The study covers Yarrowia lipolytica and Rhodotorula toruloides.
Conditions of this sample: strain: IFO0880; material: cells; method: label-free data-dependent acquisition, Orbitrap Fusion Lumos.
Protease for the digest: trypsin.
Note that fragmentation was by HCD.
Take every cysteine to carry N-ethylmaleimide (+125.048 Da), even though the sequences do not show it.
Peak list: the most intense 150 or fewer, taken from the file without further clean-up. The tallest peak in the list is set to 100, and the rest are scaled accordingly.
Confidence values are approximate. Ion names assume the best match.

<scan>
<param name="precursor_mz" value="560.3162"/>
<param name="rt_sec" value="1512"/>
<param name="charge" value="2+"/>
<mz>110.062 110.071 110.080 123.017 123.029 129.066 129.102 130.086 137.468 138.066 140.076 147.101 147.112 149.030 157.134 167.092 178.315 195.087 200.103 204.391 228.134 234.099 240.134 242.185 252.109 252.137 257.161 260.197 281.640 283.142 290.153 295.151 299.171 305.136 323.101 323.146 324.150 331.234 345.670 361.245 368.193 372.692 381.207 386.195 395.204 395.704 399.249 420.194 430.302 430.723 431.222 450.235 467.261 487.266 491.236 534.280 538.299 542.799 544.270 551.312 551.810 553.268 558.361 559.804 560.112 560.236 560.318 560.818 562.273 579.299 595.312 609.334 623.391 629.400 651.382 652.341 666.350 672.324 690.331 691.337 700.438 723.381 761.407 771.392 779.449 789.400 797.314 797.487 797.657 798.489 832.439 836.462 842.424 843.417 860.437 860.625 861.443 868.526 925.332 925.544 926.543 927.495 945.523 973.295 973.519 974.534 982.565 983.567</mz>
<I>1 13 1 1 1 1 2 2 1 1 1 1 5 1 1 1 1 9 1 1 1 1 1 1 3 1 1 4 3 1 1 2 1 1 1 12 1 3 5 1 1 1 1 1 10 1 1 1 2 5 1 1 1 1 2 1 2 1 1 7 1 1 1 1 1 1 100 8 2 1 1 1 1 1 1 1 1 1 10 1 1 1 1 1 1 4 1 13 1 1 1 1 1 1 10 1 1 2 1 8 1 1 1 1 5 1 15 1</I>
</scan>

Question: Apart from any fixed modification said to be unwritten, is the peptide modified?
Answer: Nope.

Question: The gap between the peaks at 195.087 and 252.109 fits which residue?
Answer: Between the peaks lies a gap of 57.022, matching glycine (G), for which the residue mass is 57.021.

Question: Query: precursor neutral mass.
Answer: 1118.618 Da, from (m/z − 1.00728) × 2.

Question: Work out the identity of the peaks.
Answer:
m/z 110.071: H immonium
m/z 129.066: int GA
m/z 129.102: y1-H2O
m/z 130.086: y1-NH3
m/z 147.112: y1
m/z 167.092: a2
m/z 195.087: b2
m/z 200.103: int AQ
m/z 228.134: int QV
m/z 234.099: b3-H2O
m/z 240.134: int APA
m/z 242.185: y2-H2O
m/z 252.109: b3
m/z 260.197: y2
m/z 281.640: b7 2+
m/z 283.142: int GGAP
m/z 295.151: a4
m/z 299.171: int AQV
m/z 305.136: b4-H2O
m/z 323.146: b4
m/z 324.150: b4 isotope
m/z 331.234: y3
m/z 345.670: b8 2+
m/z 368.193: int PAAQ
m/z 386.195: b9-H2O 2+
m/z 395.204: b9 2+
m/z 395.704: b9 2+ isotope
m/z 399.249: y8 2+
m/z 420.194: b5
m/z 430.302: y4
m/z 430.723: b10 2+
m/z 431.222: b10 2+ isotope
m/z 467.261: int PAAQV
m/z 487.266: b11 2+
m/z 491.236: b6
m/z 534.280: a7
m/z 538.299: int PAAQVA
m/z 551.312: prec-H2O 2+
m/z 551.810: prec-H2O 2+ isotope
m/z 558.361: y5
m/z 560.318: prec 2+
m/z 560.818: prec 2+ isotope
m/z 562.273: b7
m/z 629.400: y6
m/z 672.324: b8-H2O
m/z 690.331: b8
m/z 691.337: b8 isotope
m/z 700.438: y7
m/z 761.407: a9
m/z 771.392: b9-H2O
m/z 789.400: b9
m/z 797.487: y8
m/z 798.489: y8 isotope
m/z 832.439: a10
m/z 842.424: b10-H2O
m/z 843.417: b10-NH3
m/z 860.437: b10
m/z 861.443: b10 isotope
m/z 868.526: y9
m/z 925.544: y10
m/z 926.543: y10 isotope
m/z 945.523: a11
m/z 973.519: b11
m/z 982.565: y11
m/z 983.567: y11 isotope

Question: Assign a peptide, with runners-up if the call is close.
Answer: HGGAPAAQVAIK
Probability: 0.99
Not ruled out: -